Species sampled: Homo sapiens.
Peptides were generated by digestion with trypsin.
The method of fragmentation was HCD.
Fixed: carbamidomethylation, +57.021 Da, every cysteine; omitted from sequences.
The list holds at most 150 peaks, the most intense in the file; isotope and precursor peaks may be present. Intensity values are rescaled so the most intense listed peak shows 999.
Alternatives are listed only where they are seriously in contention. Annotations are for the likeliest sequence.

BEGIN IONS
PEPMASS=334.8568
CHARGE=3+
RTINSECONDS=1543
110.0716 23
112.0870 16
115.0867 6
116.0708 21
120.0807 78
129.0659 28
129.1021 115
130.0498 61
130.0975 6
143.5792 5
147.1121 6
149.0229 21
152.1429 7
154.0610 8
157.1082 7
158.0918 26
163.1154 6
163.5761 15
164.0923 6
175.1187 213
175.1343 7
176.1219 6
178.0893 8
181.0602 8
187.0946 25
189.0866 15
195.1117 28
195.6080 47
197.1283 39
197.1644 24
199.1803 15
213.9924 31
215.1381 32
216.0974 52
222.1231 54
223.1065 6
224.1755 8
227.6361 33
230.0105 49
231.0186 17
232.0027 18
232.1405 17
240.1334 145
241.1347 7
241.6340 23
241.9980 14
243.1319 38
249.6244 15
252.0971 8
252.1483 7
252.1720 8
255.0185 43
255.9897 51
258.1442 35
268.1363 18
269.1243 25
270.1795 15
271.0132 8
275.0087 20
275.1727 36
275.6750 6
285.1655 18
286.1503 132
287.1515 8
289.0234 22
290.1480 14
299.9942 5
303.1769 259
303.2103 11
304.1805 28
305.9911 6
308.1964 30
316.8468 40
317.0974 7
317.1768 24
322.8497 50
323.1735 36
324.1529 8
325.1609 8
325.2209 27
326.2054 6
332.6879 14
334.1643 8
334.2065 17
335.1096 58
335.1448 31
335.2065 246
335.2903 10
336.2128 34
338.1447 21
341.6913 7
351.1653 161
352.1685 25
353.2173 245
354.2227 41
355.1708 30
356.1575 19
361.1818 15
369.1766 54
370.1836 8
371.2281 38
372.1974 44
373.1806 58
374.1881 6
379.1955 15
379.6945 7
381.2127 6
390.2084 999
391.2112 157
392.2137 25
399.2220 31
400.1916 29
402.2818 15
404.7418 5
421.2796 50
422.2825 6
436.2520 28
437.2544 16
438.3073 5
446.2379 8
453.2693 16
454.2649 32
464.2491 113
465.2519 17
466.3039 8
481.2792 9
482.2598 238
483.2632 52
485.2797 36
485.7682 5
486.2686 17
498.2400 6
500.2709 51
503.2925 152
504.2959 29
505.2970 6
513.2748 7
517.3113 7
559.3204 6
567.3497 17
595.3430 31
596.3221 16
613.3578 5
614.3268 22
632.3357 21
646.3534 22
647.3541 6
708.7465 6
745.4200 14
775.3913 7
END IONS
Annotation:
y3: 390.2084
y2: 303.1769
b3-H2O: 353.2173
b4-H2O: 482.2598
y1: 175.1187
y3 M+1: 391.2112
y4: 503.2925
b2-H2O: 240.1334
y2-NH3: 286.1503
y3-NH3: 373.1806
internal SQ: 216.0974
b4-H2O M+1: 483.2632
b4: 500.2709
y3^2: 195.6080
y3-H2O: 372.1974
b3-H2O M+1: 354.2227
b3: 371.2281
internal LE: 243.1319
y4-H2O: 485.2797
b2: 258.1442
internal LE-CO: 215.1381
b5-H2O: 595.3430
y4 M+1: 504.2959
y2 M+1: 304.1805
y1-NH3: 158.0918
y3 M+2: 392.2137
y3-NH3^2: 187.0946
b4-H2O^2: 241.6340
y5-H2O: 614.3268
y5: 632.3357
y2-H2O: 285.1655
y4-NH3: 486.2686
b5-NH3: 596.3221
immonium R-NH3: 112.0870
y6: 745.4200
y2-NH3 M+1: 287.1515
b2-H2O M+1: 241.1347
y1-H2O: 157.1082
y4^2: 252.1483
b6-H2O^2: 341.6913
y1 M+1: 176.1219
y4 M+2: 505.2970
b5: 613.3578
y2-NH3^2: 143.5792
Proposed peptide: EKLELSQR [0.99]
Modifications: none; Share of listed intensity explained: 57%; Backbone bonds with an ion: 6 of 7; Organism: Homo sapiens; Observed mass: 1001.549 Da; Order not fixed by the main ion series: E1-K2